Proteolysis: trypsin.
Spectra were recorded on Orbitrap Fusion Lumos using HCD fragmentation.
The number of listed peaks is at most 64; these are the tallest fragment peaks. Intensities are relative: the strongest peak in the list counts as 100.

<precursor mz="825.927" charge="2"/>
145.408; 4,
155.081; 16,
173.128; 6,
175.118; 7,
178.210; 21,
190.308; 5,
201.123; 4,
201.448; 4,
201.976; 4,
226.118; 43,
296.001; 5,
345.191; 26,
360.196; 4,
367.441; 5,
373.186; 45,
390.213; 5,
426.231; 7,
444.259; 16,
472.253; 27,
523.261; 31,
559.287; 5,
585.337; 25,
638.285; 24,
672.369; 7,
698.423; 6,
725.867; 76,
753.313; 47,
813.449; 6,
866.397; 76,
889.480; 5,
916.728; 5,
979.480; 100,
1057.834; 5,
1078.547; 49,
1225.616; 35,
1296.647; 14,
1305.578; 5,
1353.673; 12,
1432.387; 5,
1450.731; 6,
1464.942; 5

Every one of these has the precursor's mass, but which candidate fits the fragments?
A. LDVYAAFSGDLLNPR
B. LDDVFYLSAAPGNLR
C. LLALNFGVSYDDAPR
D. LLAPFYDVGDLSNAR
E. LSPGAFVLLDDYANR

Chosen: E (LSPGAFVLLDDYANR). Number of matched b and y ions: 1 for A, 1 for B, 1 for C, 2 for D and 16 for E.

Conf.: very high, 99%
Matched peaks:
155.081  int PG
173.128  a2
175.118  y1
201.123  b2
226.118  int PGA
360.196  y3
373.186  int PGAF
426.231  b5
472.253  int PGAFV
523.261  y4
585.337  int PGAFVL
638.285  y5
672.369  b7
725.867  y13²⁺
753.313  y6
866.397  y7
979.480  y8
1078.547  y9
1225.616  y10
1296.647  y11
1353.673  y12
1450.731  y13